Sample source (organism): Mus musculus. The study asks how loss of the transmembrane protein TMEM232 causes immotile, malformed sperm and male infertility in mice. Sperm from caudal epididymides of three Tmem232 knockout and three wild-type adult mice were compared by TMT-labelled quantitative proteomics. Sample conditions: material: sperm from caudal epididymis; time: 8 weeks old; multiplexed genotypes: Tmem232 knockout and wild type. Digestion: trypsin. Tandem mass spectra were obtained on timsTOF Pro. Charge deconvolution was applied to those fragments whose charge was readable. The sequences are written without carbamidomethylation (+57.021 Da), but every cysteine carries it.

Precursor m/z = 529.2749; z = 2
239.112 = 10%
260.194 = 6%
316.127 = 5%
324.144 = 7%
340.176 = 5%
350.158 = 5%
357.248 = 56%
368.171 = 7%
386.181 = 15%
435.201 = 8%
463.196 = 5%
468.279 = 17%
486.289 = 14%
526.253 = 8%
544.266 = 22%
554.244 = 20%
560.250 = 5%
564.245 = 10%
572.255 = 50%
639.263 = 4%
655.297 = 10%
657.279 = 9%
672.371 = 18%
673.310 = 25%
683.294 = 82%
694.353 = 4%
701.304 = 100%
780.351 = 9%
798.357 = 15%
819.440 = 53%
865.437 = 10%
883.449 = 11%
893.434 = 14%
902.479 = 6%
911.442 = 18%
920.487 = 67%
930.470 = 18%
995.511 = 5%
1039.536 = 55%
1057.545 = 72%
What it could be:
1. HTFWEPIK, firm, 99%
Modifications: none | Bond coverage: 7 of 7 | Protein: Epididymal secretory glutathione peroxidase (Gpx5, P21765) | Residues: 168-175
Matched peaks: b2 = 239.112 | y2 = 260.194 | internal WE = 316.127 | y3 = 357.248 | b3-H2O = 368.171 | b3 = 386.181 | internal TFW = 435.201 | internal FWE = 463.196 | y4-H2O = 468.279 | y4 = 486.289 | a4 = 544.266 | b4-H2O = 554.244 | internal FWEP = 560.250 | internal TFWE = 564.245 | b4 = 572.255 | y5 = 672.371 | a5 = 673.310 | b5-H2O = 683.294 | b5 = 701.304 | b6-H2O = 780.351 | b6 = 798.357 | y6 = 819.440 | a7 = 883.449 | b7-H2O = 893.434 | y7-H2O = 902.479 | b7 = 911.442 | y7 = 920.487 | prec = 1057.545